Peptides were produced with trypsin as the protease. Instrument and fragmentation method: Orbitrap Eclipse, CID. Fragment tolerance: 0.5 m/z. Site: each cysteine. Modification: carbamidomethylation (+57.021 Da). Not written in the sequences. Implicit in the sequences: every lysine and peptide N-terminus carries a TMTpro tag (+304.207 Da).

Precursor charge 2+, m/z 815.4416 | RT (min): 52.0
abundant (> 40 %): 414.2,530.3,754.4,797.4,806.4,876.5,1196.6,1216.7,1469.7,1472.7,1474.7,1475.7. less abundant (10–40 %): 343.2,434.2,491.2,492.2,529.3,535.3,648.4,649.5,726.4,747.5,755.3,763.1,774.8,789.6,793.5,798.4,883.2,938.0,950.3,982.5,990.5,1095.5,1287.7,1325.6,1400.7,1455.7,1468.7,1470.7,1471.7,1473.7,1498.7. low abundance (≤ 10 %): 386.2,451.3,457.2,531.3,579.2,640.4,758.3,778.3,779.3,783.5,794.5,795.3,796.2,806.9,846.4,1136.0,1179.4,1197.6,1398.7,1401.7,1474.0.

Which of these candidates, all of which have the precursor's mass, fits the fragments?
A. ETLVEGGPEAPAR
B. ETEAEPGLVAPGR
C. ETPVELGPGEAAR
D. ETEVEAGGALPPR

Answer: A
Matched b and y ions per candidate: 18 for A, 6 for B, 5 for C and 6 for D.

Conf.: very high
Peak identities:
| m/z | ion |
|---|---|
| 343.2 | y3 |
| 414.2 | y4 |
| 640.4 | y6 |
| 754.4 | y8 |
| 982.5 | y10 |
| 1095.5 | y11 |
| 1196.6 | y12 |
| 434.2 | b1 |
| 535.3 | b2 |
| 648.4 | b3 |
| 747.5 | b4 |
| 876.5 | b5 |
| 990.5 | b7 |
| 1216.7 | b9 |
| 1287.7 | b10 |
| 1455.7 | b12 |
| 1179.4 | y12-NH3 |
| 806.4 | precursor-H2O++ |
| 649.5 | b3 iso1 |
| 755.3 | y8 iso1 |
| 1197.6 | y12 iso1 |